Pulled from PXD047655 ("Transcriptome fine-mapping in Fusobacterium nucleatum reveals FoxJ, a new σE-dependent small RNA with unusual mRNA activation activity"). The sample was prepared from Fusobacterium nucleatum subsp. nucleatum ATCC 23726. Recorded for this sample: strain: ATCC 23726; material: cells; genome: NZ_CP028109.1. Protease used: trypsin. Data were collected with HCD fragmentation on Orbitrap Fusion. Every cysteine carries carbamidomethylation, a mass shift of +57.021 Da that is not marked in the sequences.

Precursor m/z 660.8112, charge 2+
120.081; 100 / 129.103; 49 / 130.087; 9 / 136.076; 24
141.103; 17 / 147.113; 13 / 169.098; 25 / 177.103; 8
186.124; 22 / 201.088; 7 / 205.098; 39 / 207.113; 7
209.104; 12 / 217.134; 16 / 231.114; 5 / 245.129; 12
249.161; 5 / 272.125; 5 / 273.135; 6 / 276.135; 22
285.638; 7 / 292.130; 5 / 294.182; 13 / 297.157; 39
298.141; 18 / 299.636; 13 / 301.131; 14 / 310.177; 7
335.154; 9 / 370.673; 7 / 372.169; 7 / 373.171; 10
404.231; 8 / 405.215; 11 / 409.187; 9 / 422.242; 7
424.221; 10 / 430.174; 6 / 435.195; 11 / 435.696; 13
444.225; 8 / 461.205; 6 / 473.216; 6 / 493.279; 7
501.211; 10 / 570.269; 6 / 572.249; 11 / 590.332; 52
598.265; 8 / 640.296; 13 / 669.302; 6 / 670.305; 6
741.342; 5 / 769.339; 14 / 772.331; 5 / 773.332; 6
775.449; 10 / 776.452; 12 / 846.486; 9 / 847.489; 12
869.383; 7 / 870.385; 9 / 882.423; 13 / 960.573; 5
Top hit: FGAYLESENYK
Confidence: 99%
Modifications: none
Chemical formula: C61H85N13O20
Monoisotopic mass: 1319.6034 Da
Precursor error: +3.4 ppm
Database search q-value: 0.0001
Precursor neutral mass: 1319.608 Da
Marked peaks: 120.081 is imm F, 129.103 is y1-H2O, 205.098 is b2, 136.076 is imm Y, 276.135 is b3, 769.339 is y6, 640.296 is y5, 147.113 is y1, 882.423 is y7, 405.215 is internal GAYL, 424.221 is y3, 130.087 is y1-NH3, 177.103 is a2, 310.177 is y2, 292.130 is internal GAY